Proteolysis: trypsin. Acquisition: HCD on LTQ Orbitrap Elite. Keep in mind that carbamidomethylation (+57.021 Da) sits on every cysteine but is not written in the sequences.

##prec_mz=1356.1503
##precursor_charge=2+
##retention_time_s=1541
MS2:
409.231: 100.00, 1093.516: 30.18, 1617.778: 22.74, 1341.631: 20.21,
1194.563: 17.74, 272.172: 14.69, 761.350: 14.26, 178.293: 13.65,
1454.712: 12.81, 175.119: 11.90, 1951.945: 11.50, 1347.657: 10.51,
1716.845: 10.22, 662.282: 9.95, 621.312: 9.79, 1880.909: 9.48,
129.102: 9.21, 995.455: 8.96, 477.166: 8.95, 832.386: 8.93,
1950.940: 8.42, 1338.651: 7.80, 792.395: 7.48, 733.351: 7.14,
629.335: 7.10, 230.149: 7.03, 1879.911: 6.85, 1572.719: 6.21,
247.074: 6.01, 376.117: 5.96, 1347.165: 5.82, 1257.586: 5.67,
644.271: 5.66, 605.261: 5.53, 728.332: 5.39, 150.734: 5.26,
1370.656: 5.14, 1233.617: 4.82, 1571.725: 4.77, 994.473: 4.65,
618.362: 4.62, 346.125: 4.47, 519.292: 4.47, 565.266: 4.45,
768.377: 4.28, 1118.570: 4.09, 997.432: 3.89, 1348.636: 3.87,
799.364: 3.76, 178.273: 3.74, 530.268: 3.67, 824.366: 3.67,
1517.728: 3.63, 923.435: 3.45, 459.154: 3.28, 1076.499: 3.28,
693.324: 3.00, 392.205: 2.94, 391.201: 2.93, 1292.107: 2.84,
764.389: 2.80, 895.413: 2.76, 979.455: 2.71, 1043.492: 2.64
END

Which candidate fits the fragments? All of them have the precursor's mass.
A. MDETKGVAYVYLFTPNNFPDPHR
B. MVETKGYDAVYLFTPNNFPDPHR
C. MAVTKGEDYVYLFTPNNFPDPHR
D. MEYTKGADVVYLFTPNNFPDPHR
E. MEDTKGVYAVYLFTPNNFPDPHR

MDETKGVAYVYLFTPNNFPDPHR, listed as A. Per candidate, the matched b and y ions number 23 for A, 14 for B, 16 for C, 14 for D and 20 for E.

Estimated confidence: 0.99
Fragment matches: {"175.119": "y1", "409.231": "y3", "621.312": "y5", "768.377": "y6", "1093.516": "y9", "1194.563": "y10", "1341.631": "y11", "1454.712": "y12", "1617.778": "y13", "1716.845": "y14", "1879.911": "y15", "1950.940": "y16", "247.074": "b2", "376.117": "b3", "477.166": "b4", "605.261": "b5", "662.282": "b6", "761.350": "b7", "832.386": "b8", "995.455": "b9", "1257.586": "b11", "1370.656": "b12", "1517.728": "b13", "392.205": "y3-NH3", "459.154": "b4-H2O", "644.271": "b6-H2O", "1076.499": "b10-H2O", "733.351": "a7", "230.149": "internal TK", "346.125": "internal DET", "1880.909": "y15+i", "1951.945": "y16+i"}